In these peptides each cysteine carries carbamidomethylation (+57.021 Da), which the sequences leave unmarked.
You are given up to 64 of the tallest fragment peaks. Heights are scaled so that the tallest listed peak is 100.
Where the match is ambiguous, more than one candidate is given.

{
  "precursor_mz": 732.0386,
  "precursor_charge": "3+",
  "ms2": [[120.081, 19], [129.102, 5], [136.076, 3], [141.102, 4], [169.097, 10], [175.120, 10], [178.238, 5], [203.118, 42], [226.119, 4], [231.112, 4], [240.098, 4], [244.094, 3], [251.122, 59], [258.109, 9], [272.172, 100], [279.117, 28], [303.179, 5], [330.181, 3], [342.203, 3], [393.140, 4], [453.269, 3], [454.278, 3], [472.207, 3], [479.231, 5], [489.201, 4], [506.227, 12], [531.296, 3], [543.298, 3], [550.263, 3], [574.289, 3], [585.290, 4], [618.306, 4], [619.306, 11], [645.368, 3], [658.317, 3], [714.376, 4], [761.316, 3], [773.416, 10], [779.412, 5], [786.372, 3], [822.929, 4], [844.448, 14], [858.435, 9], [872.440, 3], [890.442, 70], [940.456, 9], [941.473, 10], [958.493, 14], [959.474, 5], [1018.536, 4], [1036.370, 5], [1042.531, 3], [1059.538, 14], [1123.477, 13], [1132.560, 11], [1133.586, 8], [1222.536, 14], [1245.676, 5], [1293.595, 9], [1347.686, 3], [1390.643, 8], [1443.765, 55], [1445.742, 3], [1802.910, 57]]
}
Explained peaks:
890.442,y10
1018.536,y11
1132.560,y12
1245.676,y13
1443.765,y15
779.412,y16 2+
1802.910,y19
958.493,y20 2+
279.117,b2
479.231,b4
550.263,b5
822.929,b16 2+
858.435,b17 2+
129.102,y1-H2O
231.112,y5-H2O 2+
872.440,y10-H2O
251.122,a2
141.102,int(PA-CO)
169.097,int(PA)
120.081,imm(F)
Suggested sequence: FMISASNPTLNKPATAAGGSMK
P(correct): 0.99
PTMs: none | Precursor mass error: +0.8 ppm | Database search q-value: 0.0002 | From protein: Bestrophin homolog (LOC113508386, A0A7E5X1W5) | Position in protein: 494-515 | Observed mass: 2193.094 Da

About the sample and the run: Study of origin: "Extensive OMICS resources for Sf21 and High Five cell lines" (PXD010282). The study covers Spodoptera frugiperda and Trichoplusia ni. The sample: strain: High Five; material: cells; extract: tryptic peptides, high pH reversed-phase prefractionated; method: MaxQuant Andromeda peak list, HCD FTMS. Protease for the digest: trypsin. Where isotope peaks gave a fragment's charge, it was converted to its singly charged m/z.